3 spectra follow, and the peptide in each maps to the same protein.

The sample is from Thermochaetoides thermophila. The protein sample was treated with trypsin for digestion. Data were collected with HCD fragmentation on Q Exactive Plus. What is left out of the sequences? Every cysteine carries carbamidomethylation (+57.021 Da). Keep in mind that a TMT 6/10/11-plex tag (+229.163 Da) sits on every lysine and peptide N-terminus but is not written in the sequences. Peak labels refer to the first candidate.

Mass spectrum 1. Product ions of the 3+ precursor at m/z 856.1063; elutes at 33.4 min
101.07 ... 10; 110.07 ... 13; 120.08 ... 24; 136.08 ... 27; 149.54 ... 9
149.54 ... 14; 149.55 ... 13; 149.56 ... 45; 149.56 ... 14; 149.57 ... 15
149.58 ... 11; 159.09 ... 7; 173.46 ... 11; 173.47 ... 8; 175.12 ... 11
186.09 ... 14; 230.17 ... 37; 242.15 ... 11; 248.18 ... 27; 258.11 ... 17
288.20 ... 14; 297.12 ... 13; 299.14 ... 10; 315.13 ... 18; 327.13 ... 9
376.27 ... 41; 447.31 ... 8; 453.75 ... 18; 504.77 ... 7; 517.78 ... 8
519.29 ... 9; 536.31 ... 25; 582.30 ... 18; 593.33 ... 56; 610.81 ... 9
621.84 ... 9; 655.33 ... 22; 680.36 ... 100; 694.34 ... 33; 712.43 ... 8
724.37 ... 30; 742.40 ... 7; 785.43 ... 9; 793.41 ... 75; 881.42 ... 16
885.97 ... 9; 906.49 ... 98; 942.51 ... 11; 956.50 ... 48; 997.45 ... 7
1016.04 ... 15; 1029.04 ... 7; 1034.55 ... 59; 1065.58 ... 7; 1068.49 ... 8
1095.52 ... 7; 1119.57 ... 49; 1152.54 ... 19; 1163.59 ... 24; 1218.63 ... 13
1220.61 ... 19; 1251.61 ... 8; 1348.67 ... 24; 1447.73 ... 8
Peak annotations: 101.07: Q immonium, 136.08: Y immonium, 159.09: W immonium, 186.09: internal-GQ, 230.17: whole tag, 242.15: internal-LQ, 258.11: internal-QE, 297.12: internal-QEG-H2O, 299.14: internal-YY-CO, 315.13: internal-QEG, 327.13: internal-YY, 376.27: y1, 536.31: y2, 593.33: y3, 680.36: y4, 694.34: b3, 793.41: b4, 906.49: b5, 956.50: y6, 1034.55: b6, 1119.57: y7, 1163.59: b7, 1218.63: y8, 1220.61: b8, 1348.67: b9, 1447.73: b10
Interpretation: WYDVLQEGQVYYISGCK
Assignment confidence: firm, 99%
Runners-up: none found

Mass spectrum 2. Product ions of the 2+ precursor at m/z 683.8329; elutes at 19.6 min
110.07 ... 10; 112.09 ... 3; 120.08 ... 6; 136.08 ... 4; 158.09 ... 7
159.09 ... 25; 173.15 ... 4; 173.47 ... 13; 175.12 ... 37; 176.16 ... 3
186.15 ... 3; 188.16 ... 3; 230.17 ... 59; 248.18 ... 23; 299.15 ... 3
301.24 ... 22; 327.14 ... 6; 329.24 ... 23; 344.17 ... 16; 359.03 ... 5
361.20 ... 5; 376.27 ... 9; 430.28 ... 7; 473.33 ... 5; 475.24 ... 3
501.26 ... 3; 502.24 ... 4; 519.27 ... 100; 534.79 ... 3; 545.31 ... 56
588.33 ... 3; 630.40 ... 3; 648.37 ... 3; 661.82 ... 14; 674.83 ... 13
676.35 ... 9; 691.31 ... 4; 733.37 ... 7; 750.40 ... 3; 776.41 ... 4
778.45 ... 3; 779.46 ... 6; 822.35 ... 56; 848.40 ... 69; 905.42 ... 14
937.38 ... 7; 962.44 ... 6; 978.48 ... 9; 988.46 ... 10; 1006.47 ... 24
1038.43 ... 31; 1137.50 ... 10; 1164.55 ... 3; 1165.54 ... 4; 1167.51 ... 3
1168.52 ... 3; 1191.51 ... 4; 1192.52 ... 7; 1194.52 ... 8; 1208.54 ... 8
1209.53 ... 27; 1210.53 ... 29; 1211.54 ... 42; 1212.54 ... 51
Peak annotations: 112.09: R-NH3 immonium, 158.09: y1-NH3, 159.09: W immonium, 175.12: y1, 230.17: whole tag, 301.24: a1, 329.24: b1, 344.17: y2-NH3, 361.20: y2, 430.28: b2, 501.26: y4-H2O, 502.24: y4-NH3, 519.27: y4, 545.31: b3, 674.83: precursor-H2O(2+), 676.35: b4, 691.31: y6, 733.37: b5, 822.35: y7, 848.40: b6, 905.42: b7, 937.38: y8, 978.48: a8, 988.46: b8-H2O, 1006.47: b8, 1038.43: y9
Interpretation: VTDMGDGTWR
Assignment confidence: firm, 99%
Runners-up: none found

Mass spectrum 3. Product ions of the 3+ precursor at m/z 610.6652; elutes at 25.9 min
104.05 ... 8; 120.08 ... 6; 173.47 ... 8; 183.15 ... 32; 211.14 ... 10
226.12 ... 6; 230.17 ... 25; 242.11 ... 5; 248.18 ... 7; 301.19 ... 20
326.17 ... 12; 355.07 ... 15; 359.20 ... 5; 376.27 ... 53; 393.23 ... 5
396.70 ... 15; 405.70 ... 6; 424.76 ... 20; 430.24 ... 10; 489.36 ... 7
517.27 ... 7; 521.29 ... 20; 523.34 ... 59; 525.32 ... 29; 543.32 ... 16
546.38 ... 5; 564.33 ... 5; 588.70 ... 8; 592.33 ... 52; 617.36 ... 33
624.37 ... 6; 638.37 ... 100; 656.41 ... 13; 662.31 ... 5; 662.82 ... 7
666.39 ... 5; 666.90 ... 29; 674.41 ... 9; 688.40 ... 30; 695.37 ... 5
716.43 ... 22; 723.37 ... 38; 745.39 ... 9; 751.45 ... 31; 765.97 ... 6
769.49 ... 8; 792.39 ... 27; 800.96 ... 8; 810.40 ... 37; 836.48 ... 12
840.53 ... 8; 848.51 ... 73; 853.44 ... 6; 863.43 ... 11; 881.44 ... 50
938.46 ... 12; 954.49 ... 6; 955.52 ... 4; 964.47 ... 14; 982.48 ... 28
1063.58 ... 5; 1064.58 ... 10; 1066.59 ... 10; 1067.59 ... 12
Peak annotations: 104.05: M immonium, 120.08: F immonium, 183.15: internal-PI-CO, 211.14: internal-PI, 230.17: whole tag, 326.17: internal-PID, 376.27: y1, 393.23: b1, 424.76: y5(2+), 521.29: b2, 523.34: y2, 564.33: a3, 592.33: b3, 638.37: y3, 695.37: a4, 723.37: b4, 751.45: y4, 792.39: b5-H2O, 810.40: b5, 848.51: y5, 853.44: a6, 863.43: b6-H2O, 881.44: b6, 954.49: a7, 964.47: b7-H2O, 982.48: b7
Interpretation: YQAMSATPIDFK
Assignment confidence: firm, 99%
Runners-up: none found

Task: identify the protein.
Replication protein A subunit (CTHT_0051760, G0SDH1, Chaetomium thermophilum).

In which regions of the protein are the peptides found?
WYDVLQEGQVYYISGCK (245-261), VTDMGDGTWR (493-502), YQAMSATPIDFK (591-602).

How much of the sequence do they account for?
They account for 39 of the protein's 617 residues (6%).